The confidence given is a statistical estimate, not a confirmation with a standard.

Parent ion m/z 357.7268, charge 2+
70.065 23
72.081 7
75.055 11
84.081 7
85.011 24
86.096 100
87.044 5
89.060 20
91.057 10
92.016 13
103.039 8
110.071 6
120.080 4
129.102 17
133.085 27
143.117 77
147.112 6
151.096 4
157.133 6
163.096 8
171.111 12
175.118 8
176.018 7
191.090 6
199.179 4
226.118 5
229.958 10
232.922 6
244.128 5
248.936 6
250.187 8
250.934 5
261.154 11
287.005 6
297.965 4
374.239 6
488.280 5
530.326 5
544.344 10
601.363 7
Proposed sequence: GIGLLNK
Certainty: strong
Modified residues: none
Calculated monoisotopic mass: 713.4436 Da
Error: -6.3 ppm
Protein: Riboflavin biosynthesis protein RibBA (ribBA, A0A0K2G9V5)
Location: 300-306
Species: Nitrospira moscoviensis
Residues whose order the peaks leave open: G1-I2, G3-L4
Ion assignments: y1 +K = 147.11, y2 +N = 261.15, y3 +L = 374.24, y5 +GL = 544.34, b2 +GI = 171.11, y1-18 = 129.10, y2-17 = 244.13, a2 = 143.12, imm K-17 = 84.08, imm L/I = 86.10

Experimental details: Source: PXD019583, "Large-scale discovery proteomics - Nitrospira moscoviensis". Taxonomy: Nitrospira moscoviensis. Sample conditions: run type: fraction series; strain: M-1; genome: NZ_CP011801.1; material: cells; medium: NOB mineral salts medium with nitrite; setting: membrane bioreactor, steady state; extract: soluble protein fraction, high pH reversed-phase fractionated; fraction: high pH fraction 4. The protein sample was treated with trypsin for digestion. Run on Q Exactive.